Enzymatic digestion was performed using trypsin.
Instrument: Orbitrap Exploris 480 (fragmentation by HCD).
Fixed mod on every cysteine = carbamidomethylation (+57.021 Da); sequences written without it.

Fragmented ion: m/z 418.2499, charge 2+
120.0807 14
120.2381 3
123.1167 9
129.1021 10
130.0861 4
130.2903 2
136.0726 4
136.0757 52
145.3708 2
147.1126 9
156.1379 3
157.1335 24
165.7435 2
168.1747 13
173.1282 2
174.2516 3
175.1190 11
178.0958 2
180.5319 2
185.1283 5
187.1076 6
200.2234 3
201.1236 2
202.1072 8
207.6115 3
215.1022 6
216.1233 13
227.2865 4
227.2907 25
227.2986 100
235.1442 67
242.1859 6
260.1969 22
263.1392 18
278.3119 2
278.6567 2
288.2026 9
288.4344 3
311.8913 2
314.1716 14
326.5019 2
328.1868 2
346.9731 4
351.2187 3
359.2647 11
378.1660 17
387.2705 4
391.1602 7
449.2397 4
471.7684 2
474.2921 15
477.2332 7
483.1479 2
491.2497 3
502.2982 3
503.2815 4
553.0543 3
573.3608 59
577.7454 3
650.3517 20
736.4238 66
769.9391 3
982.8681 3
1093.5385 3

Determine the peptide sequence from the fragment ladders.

The precursor ion at m/z 418.2499 carries charge 2+, so its neutral mass is 834.485 Da.

y fragments, read from the C-terminus, starting with one water and one proton (19.018):
y1 147.1126: +128.0948 = K
y2 260.1969: +113.0843 = L/I
y3 359.2647: +99.0678 = V
y4 474.2921: +115.0274 = D
y5 573.3608: +99.0687 = V
y6 736.4238: +163.0630 = Y
Mass difference, last y ion to MH+: 99.07 = V

The b series is read from the N-terminus and starts from a proton (1.007):
b2 263.1392: +262.1319 = perhaps V + Y (order unknown)
b4 477.2332: +214.0940 = perhaps D + V (order unknown)
Last b ion to MH+ minus water: 340.25 = a stretch that the mass alone does not identify

Assigned peptide VYVDVLK, theoretical mass 834.485 Da. The masses do not tell L from I, so that choice is not read from the ladders.

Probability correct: 0.99
What each peak is: y1-H2O = 129.10; y1-NH3 = 130.09; imm Y = 136.08; y1 = 147.11; int(VD-CO) = 187.11; int(VD) = 215.10; a2 = 235.14; y2-H2O = 242.19; y2 = 260.20; b2 = 263.14; int(VDV) = 314.17; int(DVL) = 328.19; y3 = 359.26; int(YVD) = 378.17; a4 = 449.24; y4 = 474.29; b4 = 477.23; y5 = 573.36; y6 = 736.42